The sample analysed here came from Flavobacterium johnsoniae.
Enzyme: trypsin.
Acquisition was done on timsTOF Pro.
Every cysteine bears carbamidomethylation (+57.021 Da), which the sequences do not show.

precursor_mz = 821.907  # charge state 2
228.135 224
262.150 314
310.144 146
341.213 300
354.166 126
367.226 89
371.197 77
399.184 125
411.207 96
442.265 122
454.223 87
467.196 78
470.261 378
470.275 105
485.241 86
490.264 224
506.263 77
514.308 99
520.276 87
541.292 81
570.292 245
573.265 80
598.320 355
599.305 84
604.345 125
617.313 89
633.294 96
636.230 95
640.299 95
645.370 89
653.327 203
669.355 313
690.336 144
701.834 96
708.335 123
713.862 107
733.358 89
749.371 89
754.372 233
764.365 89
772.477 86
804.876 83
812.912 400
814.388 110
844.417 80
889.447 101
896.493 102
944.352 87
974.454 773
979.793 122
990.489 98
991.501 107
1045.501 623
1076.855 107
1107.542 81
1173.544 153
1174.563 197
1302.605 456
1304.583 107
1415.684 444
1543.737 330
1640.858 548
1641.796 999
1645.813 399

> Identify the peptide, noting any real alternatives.
VQIEQAYGTYIDSR, probability 99%

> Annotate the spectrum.
b2+: 228.135
y2+: 262.150
b3+: 341.213
a4+: 442.265
b4+: 470.261
y4+: 490.264
b5+: 598.320
y5+: 653.327
b6+: 669.355
y12++: 708.335
y6+: 754.372
parent-H2O++: 812.912
b8+: 889.447
y8+: 974.454
b9+: 990.489
b9+ 13C: 991.501
y9+: 1045.501
y10+: 1173.544
y11+: 1302.605
y12+: 1415.684
y13+: 1543.737

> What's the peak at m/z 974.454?
m/z 974.454 = y8+; the last 8 residues (YGTYIDSR), charge 1+.

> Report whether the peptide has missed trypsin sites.
No site was missed.

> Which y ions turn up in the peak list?
y2, y4, y5, y6, y8, y9, y10, y11, y12 and y13.